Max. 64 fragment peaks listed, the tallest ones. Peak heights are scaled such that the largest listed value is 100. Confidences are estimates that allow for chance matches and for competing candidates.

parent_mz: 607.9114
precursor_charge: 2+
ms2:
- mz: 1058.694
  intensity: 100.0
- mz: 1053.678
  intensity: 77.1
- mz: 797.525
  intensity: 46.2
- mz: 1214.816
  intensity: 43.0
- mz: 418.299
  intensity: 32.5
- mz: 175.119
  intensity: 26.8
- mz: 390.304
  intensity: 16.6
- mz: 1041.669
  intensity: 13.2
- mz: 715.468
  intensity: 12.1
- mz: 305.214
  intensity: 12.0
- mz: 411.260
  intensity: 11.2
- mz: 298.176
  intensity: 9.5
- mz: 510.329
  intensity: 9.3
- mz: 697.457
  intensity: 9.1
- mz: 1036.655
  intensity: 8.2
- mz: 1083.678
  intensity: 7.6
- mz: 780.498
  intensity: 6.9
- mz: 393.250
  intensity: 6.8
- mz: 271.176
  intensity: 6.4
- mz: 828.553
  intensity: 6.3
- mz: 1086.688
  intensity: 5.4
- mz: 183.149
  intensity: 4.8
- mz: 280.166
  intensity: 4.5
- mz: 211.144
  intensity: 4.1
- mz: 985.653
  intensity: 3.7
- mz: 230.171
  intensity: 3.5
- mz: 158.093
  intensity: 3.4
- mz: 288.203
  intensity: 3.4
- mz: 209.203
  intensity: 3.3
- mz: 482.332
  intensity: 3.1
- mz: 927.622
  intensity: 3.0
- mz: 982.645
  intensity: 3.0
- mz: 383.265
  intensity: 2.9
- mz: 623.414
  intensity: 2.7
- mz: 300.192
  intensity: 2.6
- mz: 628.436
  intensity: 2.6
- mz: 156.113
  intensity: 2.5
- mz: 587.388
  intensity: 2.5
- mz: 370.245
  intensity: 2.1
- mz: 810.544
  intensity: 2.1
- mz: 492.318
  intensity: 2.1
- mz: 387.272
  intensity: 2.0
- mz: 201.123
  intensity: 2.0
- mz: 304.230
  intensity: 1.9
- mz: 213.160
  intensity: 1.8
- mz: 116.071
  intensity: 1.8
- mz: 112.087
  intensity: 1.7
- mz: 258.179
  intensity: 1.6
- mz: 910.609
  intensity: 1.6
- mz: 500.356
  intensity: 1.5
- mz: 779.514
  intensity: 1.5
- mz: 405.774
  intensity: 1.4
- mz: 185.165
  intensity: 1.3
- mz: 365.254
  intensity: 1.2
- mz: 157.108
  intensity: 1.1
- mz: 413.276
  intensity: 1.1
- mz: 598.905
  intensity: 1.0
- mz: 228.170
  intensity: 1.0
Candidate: (+304.21)-IPISLVLR
Conf.: 99%
Also possible: nothing close
PTMs: a TMTpro tag on the N-terminus
Elemental formula: C51[13C]7H104N12[15N]2O13
Backbone bonds with an ion: 6 of 7
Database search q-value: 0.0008
Protein match: Serine/threonine-protein kinase OSR1 (OXSR1, O95747)
Taxon: Homo sapiens
Neutral mass: 1213.808 Da
Residues the ladder does not order: P2-I3
Peak identities: 175.12 (y1+), 288.20 (y2+), 387.27 (y3+), 500.36 (y4+), 587.39 (y5+), 797.53 (y7+), 418.30 (b1+), 628.44 (b3+), 715.47 (b4+), 828.55 (b5+), 927.62 (b6+), 157.11 (y1-H2O+), 158.09 (y1-NH3+), 271.18 (y2-NH3+), 370.25 (y3-NH3+), 779.51 (y7-H2O+), 780.50 (y7-NH3+), 697.46 (b4-H2O+), 810.54 (b5-H2O+), 390.30 (a1+), 598.91 (precursor-H2O++), 1214.82 (precursor+), 280.17 (PIS-H2O internal), 298.18 (PIS internal), 300.19 (SLV internal), 411.26 (PISL internal), 413.28 (ISLV internal), 510.33 (PISLV internal), 623.41 (PISLVL internal), 112.09 (imm. R-NH3), 305.21 (cleaved tag)

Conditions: In terms of species, the sample is from Homo sapiens. The peptides come from proteins digested with trypsin. Source instrument: Q Exactive HF-X. The peak lists were processed by MaxQuant, which moves fragments of known charge to their 1+ m/z.